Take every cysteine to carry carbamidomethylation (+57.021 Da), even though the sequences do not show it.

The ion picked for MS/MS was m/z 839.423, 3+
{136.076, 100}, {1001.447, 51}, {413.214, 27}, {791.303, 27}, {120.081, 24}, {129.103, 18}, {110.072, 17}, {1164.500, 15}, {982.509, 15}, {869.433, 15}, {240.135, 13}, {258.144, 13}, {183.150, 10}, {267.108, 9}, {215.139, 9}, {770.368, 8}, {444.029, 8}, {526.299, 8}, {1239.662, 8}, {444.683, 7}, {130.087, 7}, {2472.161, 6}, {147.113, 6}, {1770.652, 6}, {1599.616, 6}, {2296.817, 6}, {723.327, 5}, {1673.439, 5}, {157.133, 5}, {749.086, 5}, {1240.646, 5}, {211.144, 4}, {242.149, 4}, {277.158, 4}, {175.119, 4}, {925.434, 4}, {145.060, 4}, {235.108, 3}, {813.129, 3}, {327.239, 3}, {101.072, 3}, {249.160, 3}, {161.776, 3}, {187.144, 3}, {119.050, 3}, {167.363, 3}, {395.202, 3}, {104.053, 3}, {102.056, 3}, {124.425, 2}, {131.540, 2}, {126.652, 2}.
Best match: KEDDTSDPLYIGSLIVEDIHEK - near certain
Chemical formula: C110H174N26O41
Calculated mass: 2515.2330 Da
Matched intensity: 73%
Backbone bonds with an ion: 12 of 21
Source protein: LysM domain-containing protein (HMPREF9195_00644, A0AA87TFU2)
Residues the ladder does not order: K1-E2, D3-D7, G12-L14, E17-D18, H20-E21
Fragment ions: 102.056 immonium E, 110.072 immonium H, 129.103 y1-H2O+, 130.087 y1-NH3+, 136.076 immonium Y, 145.060 internal GS, 147.113 y1+, 183.150 internal PL-CO, 211.144 internal PL, 240.135 b2-H2O+, 258.144 b2+, 267.108 internal HE, 395.202 y3-H2O+, 413.214 y3+, 444.683 b8++, 526.299 y4+, 770.368 y6+, 791.303 b7+, 869.433 y7+, 982.509 y8+, 1001.447 b9+, 1164.500 b10+, 1239.662 y11+

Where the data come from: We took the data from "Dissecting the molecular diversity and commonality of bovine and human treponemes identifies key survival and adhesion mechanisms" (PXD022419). Proteins were proteolysed with trypsin. For these measurements the instrument was Q Exactive.